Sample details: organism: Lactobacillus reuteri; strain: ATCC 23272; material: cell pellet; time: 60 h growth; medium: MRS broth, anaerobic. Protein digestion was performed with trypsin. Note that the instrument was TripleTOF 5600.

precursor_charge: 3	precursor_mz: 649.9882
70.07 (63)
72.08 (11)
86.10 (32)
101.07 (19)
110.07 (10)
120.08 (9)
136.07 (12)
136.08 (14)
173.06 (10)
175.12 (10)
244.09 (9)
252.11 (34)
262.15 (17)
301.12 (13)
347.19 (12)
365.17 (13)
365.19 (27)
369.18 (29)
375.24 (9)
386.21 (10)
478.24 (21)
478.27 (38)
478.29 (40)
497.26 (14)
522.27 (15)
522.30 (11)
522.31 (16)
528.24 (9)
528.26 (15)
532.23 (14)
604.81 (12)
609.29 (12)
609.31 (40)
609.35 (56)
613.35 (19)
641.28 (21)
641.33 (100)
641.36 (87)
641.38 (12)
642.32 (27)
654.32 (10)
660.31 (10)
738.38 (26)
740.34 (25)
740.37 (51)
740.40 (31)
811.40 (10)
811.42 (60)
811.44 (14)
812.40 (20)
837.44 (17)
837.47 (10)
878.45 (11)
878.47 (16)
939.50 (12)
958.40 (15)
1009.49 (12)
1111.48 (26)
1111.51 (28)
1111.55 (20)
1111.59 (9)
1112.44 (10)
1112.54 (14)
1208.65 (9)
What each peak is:
m/z 175.12: y1 +R
m/z 262.15: y2 +S
m/z 375.24: y3 +I
m/z 522.30: y4 +F
m/z 609.35: y5 +S
m/z 740.37: y6 +M
m/z 811.42: y7 +A
m/z 939.50: y8 +Q
m/z 1111.51: y10 +GD
m/z 654.32: y12++ +PV
m/z 252.11: b2 +HN
m/z 365.19: b3 +I
m/z 478.29: b4 +I
m/z 641.33: b5 +Y
m/z 738.38: b6 +P
m/z 837.47: b7 +V
m/z 1009.49: b9 +GD
m/z 1208.65: b11 +QA
m/z 604.81: b11++
m/z 347.19: b3-H2O
m/z 878.45: b16-H2O++
m/z 613.35: a5
m/z 244.09: internal DQ
m/z 369.18: internal PVGD
m/z 70.07: imm(P)
m/z 86.10: imm(L/I)
m/z 101.07: imm(Q)
m/z 110.07: imm(H)
m/z 120.08: imm(F)
Shortlist:
1. HNIIYPVGDQAMSFISR (prob. 99%)
Modified residues: none
Chemical formula: C87H134N24O25S
Error: -12.6 ppm
Share of listed intensity explained: 53%
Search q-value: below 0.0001
Protein match: 3-beta hydroxysteroid dehydrogenase/isomerase (Lreu_0182, A5VHX8)
Location: 159-175
Organism: Limosilactobacillus reuteri
Observed mass: 1946.943 Da